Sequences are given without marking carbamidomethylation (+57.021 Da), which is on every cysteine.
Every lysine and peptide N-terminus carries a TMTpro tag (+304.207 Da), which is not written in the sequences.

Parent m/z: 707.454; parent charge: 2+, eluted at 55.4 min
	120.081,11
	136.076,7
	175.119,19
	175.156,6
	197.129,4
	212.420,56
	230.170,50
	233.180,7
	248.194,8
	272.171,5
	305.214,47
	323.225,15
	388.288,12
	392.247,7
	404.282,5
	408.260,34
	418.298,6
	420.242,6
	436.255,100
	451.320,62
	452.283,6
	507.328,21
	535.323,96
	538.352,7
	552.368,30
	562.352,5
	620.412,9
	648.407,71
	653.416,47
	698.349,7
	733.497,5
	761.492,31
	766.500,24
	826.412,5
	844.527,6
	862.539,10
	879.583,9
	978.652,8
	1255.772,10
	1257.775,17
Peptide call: MVLITTK
Confidence: 80%
Runners-up: MVIITTK (prob. 15%)
These differ only by I and L, which have the same mass.
Observed mass: 1412.893 Da
Explained peaks for the leading candidate:
  305.214 cleaved tag
  408.260 a1
  436.255 b1
  451.320 y1
  507.328 a2
  535.323 b2
  552.368 y2
  620.412 a3
  648.407 b3
  653.416 y3
  733.497 a4
  761.492 b4
  766.500 y4
  844.527 b5-H2O
  862.539 b5
  879.583 y5
  978.652 y6

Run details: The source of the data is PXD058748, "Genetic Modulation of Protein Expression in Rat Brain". Organism: Rattus norvegicus. The proteins underwent trypsin digestion. How were the spectra acquired? On Orbitrap Fusion, using HCD.